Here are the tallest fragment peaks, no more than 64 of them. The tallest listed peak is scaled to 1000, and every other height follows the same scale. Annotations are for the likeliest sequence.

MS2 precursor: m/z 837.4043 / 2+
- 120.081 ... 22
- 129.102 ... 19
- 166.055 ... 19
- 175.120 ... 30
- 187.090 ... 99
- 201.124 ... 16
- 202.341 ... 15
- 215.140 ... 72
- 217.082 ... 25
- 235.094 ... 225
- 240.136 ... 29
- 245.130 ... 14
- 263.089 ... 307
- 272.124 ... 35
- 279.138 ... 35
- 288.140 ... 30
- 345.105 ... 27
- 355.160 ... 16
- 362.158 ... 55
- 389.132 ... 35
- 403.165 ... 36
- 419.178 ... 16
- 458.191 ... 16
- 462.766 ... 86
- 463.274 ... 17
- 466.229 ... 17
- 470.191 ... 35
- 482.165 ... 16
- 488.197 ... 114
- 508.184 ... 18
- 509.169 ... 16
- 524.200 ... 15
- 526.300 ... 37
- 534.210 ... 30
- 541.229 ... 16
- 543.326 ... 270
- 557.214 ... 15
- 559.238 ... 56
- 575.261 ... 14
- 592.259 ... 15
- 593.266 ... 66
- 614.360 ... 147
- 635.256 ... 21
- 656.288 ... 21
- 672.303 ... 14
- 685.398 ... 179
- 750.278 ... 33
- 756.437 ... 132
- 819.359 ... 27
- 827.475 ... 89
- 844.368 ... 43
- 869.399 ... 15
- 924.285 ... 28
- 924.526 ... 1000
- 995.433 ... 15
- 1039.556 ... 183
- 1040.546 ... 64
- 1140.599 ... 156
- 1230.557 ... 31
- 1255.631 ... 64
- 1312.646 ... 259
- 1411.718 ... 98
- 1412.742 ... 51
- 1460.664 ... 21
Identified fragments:
175.12,y1
543.33,y5
614.36,y6
685.40,y7
756.44,y8
827.48,y9
924.53,y10
462.77,y10++
1039.56,y11
1140.60,y12
1255.63,y13
1312.65,y14
1411.72,y15
263.09,b2
362.16,b3
419.18,b4
534.21,b5
635.26,b6
750.28,b7
526.30,y5-NH3
235.09,a2
215.14,internal TI
217.08,internal DT
240.14,internal PAA
272.12,internal VGD
288.14,internal MVG
355.16,internal DPAA
389.13,internal GDTD
403.17,internal MVGD
Proposed sequence: MMVGDTDPAAAAPGTIR
Certainty: confident, 99%
Also possible: none in contention
Monoisotopic mass: 1672.7913 Da | Precursor error: +1.7 ppm | Cleavages seen: 12 of 16 | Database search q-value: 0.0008 | Organism: Danio rerio | Measured neutral mass: 1672.794 Da

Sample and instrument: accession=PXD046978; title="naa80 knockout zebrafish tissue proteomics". Source species: Danio rerio. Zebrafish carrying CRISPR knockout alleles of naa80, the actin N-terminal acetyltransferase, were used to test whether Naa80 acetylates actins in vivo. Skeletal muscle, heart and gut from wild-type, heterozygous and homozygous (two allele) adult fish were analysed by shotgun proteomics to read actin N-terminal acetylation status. Tissue lysis in NP-40 buffer, reduction/alkylation, protein aggregation capture on magnetic beads, trypsin/LysC digestion, C18 desalting; nanoLC 50 cm C18, 195 min gradient, Orbitrap Exploris 480 DDA Top15 HCD. Experimental condition: material: gut; genotype: wild type. Digestion protease: trypsin. MS2 spectra: HCD, acquired on Orbitrap Exploris 480.